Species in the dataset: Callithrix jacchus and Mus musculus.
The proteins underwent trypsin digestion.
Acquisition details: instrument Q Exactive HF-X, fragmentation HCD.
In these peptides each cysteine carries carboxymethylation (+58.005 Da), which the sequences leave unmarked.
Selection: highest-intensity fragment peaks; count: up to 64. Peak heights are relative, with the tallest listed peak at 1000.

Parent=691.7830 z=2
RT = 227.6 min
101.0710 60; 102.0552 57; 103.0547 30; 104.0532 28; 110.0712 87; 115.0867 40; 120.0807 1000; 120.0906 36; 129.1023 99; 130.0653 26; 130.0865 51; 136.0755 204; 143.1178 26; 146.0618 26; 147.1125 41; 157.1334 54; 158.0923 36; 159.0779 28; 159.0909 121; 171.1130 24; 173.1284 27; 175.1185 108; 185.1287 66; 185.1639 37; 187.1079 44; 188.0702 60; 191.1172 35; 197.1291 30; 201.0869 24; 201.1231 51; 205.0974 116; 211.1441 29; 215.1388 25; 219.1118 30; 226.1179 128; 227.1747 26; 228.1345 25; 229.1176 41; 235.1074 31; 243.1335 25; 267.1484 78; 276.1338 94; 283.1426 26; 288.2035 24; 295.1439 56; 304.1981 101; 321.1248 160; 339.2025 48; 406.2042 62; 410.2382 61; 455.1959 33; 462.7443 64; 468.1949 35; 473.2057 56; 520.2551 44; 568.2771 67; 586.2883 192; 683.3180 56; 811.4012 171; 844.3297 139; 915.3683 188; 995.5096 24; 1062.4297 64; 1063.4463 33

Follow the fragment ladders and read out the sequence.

Taking the precursor at m/z 691.7830 with its charge of 2+, we get a neutral mass of 1381.551 Da.

Take water plus a proton (19.018) as the start and read the y series from the C-terminus:
y1 175.1185: +156.1007 = R
y2 288.2035: +113.0850 = L/I
y4 520.2551: +232.0516 = a gap consistent with A + C(+58.01)
y5 683.3180: +163.0629 = Y
y6 844.3297: +161.0117 = C(+58.01)
y7 915.3683: +71.0386 = A
y8 1062.4297: +147.0614 = F
Gap between the last y ion and the whole peptide (MH+): 320.13 = an unread stretch

Start at 1.007 (a proton) and follow the b series from the N-terminus:
b(n) 321.1248: +320.1175 = an unread stretch
b(n) 468.1949: +147.0701 = F

These singly charged ions give only part of the sequence: [gap 320.1175]FACY[gap 232.0516]LR. Each L may be isoleucine.

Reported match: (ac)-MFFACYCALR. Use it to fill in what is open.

320.1175 Da is (ac)-MF, whose residues add up to 320.119.
232.0516 Da is C(cm)A, whose residues add up to 232.052.
Its calculated mass is 1381.551 Da, and the precursor gives 1381.551.

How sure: secure, 99%
Ions assigned: 104.0532 [immonium M] | 120.0807 [immonium F] | 136.0755 [immonium Y] | 146.0618 [a1] | 157.1334 [AL-CO internal] | 158.0923 [y1-NH3] | 175.1185 [y1] | 185.1287 [AL internal] | 191.1172 [FA-CO internal] | 219.1118 [FA internal] | 267.1484 [FF-CO internal] | 288.2035 [y2] | 295.1439 [FF internal] | 321.1248 [b2] | 468.1949 [b3] | 520.2551 [y4] | 683.3180 [y5] | 844.3297 [y6] | 915.3683 [y7] | 1062.4297 [y8]